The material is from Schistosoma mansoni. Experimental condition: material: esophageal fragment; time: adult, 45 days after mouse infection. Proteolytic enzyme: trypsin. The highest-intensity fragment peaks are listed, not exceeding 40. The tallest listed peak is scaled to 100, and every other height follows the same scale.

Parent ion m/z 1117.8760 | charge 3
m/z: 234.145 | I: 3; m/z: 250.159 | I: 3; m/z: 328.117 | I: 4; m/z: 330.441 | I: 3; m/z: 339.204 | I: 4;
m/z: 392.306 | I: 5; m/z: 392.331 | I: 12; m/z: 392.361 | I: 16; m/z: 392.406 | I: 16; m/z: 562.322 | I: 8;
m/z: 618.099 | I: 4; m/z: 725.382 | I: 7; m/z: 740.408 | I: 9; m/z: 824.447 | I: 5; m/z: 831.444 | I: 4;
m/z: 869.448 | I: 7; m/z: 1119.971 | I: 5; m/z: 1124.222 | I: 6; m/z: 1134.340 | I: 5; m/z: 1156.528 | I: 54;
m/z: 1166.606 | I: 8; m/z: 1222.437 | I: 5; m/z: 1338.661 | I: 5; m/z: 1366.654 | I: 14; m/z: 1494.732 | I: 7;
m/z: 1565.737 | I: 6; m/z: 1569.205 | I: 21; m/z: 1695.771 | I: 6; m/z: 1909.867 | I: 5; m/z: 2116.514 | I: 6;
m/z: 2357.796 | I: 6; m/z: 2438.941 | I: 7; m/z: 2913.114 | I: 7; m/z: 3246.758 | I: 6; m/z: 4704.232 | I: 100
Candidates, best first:
1. (pyro)-QRYPVIEGDDPIQAETDFQNDIVYSQLSK | 0.90
Elemental formula: C148H223N37O52; Calculated mass: 3350.5943 Da; Mass error: +3.5 ppm; Organism: Schistosoma mansoni
Ion assignments: [(234.145, "y(2)"), (339.204, "int PIQ"), (562.322, "y(5)"), (725.382, "y(6)"), (740.408, "b(6)"), (824.447, "y(7)"), (869.448, "b(7)"), (1156.528, "b(10)"), (1166.606, "y(10)"), (1338.661, "a(12)"), (1366.654, "b(12)"), (1494.732, "b(13)"), (1565.737, "b(14)")]